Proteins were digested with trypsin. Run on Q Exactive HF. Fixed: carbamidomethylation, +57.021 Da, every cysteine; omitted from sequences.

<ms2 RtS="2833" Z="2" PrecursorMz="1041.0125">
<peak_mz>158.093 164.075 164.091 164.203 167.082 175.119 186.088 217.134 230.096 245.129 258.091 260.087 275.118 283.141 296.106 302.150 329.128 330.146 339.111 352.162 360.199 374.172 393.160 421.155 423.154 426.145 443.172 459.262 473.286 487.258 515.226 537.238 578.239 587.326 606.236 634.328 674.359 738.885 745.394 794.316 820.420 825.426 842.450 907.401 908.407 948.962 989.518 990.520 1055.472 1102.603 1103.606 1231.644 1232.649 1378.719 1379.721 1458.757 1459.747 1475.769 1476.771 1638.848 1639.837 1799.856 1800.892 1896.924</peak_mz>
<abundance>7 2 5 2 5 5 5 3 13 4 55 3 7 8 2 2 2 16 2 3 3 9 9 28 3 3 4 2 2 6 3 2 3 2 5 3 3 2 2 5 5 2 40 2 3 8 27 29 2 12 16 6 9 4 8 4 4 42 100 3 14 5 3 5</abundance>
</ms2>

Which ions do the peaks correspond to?
158.093,a2
175.119,y1
186.088,b2
283.141,b3
329.128,int APC
360.199,y3
374.172,int PFE
421.155,int PCY
426.145,b4-NH3
443.172,b4
473.286,y4
487.258,int PFEI
537.238,int YPFE
578.239,a5
587.326,y5
606.236,b5
634.328,int PFEIF
674.359,y6
745.394,y7
794.316,int PCYPFE
825.426,y8-NH3
842.450,y8
989.518,y9
990.520,y9 isotope
1102.603,y10
1103.606,y10 isotope
1231.644,y11
1232.649,y11 isotope
1378.719,y12
1475.769,y13

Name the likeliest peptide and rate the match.
NAPCYPFEIFPASNINAR
Probability: 99%

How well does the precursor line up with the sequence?
The error is +12.9 ppm relative to the theoretical m/z of 1040.9991.

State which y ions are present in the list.
y1, y3, y4, y5, y6, y7, y8, y9, y10, y11, y12 and y13.

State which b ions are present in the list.
b2, b3, b4 and b5.